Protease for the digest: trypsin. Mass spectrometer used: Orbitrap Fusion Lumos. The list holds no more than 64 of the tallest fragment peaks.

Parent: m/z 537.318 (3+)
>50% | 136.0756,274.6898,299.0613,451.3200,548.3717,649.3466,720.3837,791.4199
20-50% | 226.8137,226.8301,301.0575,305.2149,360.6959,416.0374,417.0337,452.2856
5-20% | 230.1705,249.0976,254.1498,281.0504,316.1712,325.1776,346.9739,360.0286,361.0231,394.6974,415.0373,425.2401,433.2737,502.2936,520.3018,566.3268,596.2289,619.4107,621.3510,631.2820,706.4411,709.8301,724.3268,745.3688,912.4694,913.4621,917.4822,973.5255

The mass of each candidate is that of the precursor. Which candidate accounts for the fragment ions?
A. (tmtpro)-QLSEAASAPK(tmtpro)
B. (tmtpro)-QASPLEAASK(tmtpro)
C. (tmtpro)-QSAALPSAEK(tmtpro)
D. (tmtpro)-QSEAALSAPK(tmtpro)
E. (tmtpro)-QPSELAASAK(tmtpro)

Option D: (tmtpro)-QSEAALSAPK(tmtpro). Count of matched b and y ions: 6 for A, 2 for B, 3 for C, 10 for D and 2 for E.

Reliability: 0.99
Fragment annotation:
274.6898  y(2) 2+
305.2149  intact tag
433.2737  b(1)
451.3200  y(1)
502.2936  b(2)-H2O
520.3018  b(2)
548.3717  y(2)
619.4107  y(3)
621.3510  a(3)
649.3466  b(3)
706.4411  y(4)
720.3837  b(4)
791.4199  b(5)
973.5255  b(7)-H2O